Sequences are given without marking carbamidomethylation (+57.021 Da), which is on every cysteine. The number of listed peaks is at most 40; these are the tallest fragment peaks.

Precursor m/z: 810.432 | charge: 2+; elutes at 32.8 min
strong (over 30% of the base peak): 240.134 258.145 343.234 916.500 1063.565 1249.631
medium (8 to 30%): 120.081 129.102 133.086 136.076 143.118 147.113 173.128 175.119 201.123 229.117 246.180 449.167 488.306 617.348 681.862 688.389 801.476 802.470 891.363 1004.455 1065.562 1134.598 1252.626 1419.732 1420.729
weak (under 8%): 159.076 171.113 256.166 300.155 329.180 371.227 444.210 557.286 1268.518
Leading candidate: LSGLN(+0.98)AFDIAEELVK, probability 99%
Modifications: deamidation on N5; Formula: C73H118N16O25; Cleavages seen: 12 of 14; Source protein: Methyl-CpG-binding domain protein 3 (MBD3, O95983)
Peak assignments:
y11 1249.631
y9 1063.565
b3-H2O 240.134
b3 258.145
y8 916.500
a4 343.234
y6 688.389
y7 801.476
immonium F 120.081
y10 1134.598
b2 201.123
y4 488.306
internal-GL-CO 143.118
a2 173.128
y2 246.180
y13 13C 1420.729
y12 2+ 681.862
y1 147.113
y5 617.348
y13 1419.732
internal-N(+0.98)AFD 449.167
internal-LN(+0.98) 229.117
y1-H2O 129.102
b4 371.227
internal-LN(+0.98)A 300.155
b6 557.286
internal-GL 171.113

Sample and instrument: This sample is of Homo sapiens origin. Experimental condition: run type: fraction series; strain: HEK293; material: cells; fraction: 04. Protease used: trypsin. Tandem mass spectra were obtained by HCD.